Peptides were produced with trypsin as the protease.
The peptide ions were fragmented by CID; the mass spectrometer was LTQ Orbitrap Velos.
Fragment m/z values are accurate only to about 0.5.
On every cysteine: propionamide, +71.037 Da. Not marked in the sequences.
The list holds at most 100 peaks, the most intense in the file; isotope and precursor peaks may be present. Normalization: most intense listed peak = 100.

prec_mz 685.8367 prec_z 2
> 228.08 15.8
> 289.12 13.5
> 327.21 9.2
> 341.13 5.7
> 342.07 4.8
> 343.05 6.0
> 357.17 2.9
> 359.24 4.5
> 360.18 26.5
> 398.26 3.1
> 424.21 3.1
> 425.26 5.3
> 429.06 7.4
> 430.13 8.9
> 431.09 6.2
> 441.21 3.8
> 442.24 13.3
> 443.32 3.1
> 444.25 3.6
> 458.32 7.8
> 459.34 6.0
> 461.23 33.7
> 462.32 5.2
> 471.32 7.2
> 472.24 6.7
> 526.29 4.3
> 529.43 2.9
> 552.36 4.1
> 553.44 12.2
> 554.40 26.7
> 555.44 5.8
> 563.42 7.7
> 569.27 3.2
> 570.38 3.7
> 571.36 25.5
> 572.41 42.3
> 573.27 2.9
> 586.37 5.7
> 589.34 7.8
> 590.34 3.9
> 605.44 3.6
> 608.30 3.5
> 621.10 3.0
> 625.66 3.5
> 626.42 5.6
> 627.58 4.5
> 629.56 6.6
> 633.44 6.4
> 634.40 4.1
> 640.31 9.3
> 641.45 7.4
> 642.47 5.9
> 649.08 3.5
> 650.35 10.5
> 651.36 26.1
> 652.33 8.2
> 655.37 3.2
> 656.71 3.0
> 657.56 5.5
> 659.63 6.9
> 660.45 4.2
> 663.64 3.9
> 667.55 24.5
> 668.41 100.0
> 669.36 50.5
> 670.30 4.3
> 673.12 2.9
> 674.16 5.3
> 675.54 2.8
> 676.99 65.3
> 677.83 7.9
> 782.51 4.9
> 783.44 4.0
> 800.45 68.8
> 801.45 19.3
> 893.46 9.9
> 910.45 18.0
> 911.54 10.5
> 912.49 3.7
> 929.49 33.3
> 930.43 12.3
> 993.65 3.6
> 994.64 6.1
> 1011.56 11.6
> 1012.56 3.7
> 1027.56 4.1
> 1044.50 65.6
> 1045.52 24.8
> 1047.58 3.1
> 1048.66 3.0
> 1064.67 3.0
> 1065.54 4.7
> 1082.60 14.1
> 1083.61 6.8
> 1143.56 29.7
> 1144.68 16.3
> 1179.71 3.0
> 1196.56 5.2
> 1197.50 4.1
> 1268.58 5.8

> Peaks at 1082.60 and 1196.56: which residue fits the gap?
A gap of 113.96 fits asparagine (N), residue mass 114.04.

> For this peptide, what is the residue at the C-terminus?
The residue is arginine (R).

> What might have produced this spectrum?
LNVDENPQTANR
Est. probability: 95%
Other contenders: none

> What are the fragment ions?
228.08 b2+, 289.12 y2+, 327.21 b3+, 360.18 y3+, 424.21 b4-H2O+, 425.26 b4-NH3+, 442.24 b4+, 444.25 y4-NH3+, 461.23 y4+, 462.32 y4+ M+1, 554.40 b5-NH3+, 555.44 b5-NH3+ M+1, 571.36 b5+ or y5-H2O+, 572.41 y10++, 589.34 y5+, 590.34 y5+ M+1, 676.99 precursor-H2O++, 800.45 y7+, 801.45 y7+ M+1, 893.46 b8-NH3+, 910.45 b8+, 911.54 b8+ M+1, 929.49 y8+, 930.43 y8+ M+1, 1011.56 b9+, 1012.56 b9+ M+1, 1027.56 y9-NH3+, 1044.50 y9+, 1045.52 y9+ M+1, 1065.54 b10-NH3+, 1082.60 b10+, 1083.61 b10+ M+1, 1143.56 y10+, 1144.68 y10+ M+1, 1196.56 b11+, 1197.50 b11+ M+1

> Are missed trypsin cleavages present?
None were missed.

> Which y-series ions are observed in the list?
y2, y3, y4, y5, y7, y8, y9 and y10.

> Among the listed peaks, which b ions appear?
b2, b3, b4, b8, b9, b10 and b11.

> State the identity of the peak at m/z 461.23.
The identity of the m/z 461.23 peak is y4+: the last 4 residues (TANR), charge 1+.